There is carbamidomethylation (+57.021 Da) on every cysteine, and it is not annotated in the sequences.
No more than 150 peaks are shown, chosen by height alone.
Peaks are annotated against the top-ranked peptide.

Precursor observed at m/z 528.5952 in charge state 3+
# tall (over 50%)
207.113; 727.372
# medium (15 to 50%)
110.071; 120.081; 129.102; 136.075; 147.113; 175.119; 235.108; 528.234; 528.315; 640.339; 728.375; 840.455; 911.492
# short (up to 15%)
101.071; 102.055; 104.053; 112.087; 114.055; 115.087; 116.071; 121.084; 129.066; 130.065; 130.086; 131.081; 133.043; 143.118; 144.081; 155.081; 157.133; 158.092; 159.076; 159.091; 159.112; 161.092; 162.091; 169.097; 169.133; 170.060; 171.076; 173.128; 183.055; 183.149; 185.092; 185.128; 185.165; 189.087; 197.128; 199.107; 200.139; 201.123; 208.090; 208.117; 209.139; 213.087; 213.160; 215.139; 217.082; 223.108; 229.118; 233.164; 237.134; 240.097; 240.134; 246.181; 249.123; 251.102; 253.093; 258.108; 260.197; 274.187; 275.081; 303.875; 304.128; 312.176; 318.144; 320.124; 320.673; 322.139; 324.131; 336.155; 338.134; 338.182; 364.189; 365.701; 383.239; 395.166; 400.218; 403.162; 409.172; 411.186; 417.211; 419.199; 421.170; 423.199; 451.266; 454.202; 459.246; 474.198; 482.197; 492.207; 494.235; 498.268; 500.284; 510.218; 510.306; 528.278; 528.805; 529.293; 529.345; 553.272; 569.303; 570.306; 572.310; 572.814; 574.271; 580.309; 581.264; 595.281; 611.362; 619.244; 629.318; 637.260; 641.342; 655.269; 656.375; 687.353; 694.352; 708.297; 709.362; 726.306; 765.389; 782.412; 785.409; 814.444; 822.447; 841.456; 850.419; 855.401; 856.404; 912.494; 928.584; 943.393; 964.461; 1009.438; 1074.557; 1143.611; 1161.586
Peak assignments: [(110.071, "Imm-H"), (120.081, "Imm-F"), (121.084, "Imm-F M+1"), (129.102, "y1-H2O+"), (130.086, "y1-NH3+"), (131.081, "SA-CO internal"), (136.075, "Imm-Y"), (147.113, "y1+"), (157.133, "AI-CO internal"), (159.076, "SA internal"), (161.092, "TS-CO internal"), (171.076, "TS-H2O internal"), (173.128, "IS-CO internal"), (185.128, "AI internal"), (189.087, "TS internal"), (201.123, "IS internal"), (207.113, "a2+"), (208.117, "a2+ M+1"), (209.139, "HV-CO internal"), (223.108, "SY-CO internal"), (235.108, "b2+"), (237.134, "HV internal"), (246.181, "y2+"), (249.123, "FT internal"), (251.102, "SY internal"), (253.093, "N(deam)H internal"), (258.108, "AAN(deam) internal"), (304.128, "SYA-H2O internal"), (318.144, "b3-H2O+"), (320.124, "SSY-H2O internal"), (320.673, "y6++"), (322.139, "SYA internal"), (324.131, "AN(deam)H internal"), (336.155, "b3+"), (338.134, "SSY internal"), (364.189, "y7++"), (383.239, "y3+"), (395.166, "AAN(deam)H internal"), (409.172, "SSYA internal"), (423.199, "AN(deam)HV internal"), (492.207, "b5-H2O+"), (498.268, "y4+"), (510.218, "b5+"), (569.303, "y5+"), (570.306, "y5+ M+1"), (640.339, "y6+"), (641.342, "y6+ M+1"), (655.269, "b6-H2O+"), (709.362, "y7-H2O+"), (726.306, "b7-H2O+"), (727.372, "y7+"), (728.375, "y7+ M+1"), (822.447, "y8-H2O+"), (840.455, "y8+"), (841.456, "y8+ M+1"), (911.492, "y9+"), (912.494, "y9+ M+1"), (1074.557, "y10+"), (1161.586, "y11+")]
Plausible peptides:
1. SFTSSYAISAAN(deam)HVK [very high, 99%]
Modified residues: deamidation on N12
Elemental formula: C70H106N18O24
Cleavages seen: 13 of 14
Protein: cGMP-inhibited 3',5'-cyclic phosphodiesterase 3A (PDE3A, Q14432)
Location: 492-506
Organism: Homo sapiens
Observed mass: 1582.764 Da

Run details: Species sampled: Homo sapiens. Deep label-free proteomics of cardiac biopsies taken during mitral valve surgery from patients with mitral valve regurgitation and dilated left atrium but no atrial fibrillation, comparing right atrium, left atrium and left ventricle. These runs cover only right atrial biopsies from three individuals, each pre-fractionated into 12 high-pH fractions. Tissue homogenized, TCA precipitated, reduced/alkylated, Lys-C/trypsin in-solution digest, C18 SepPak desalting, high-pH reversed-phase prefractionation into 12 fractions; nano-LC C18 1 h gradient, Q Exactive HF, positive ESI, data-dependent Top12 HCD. The proteins underwent trypsin digestion. For these spectra the fragmentation method was HCD.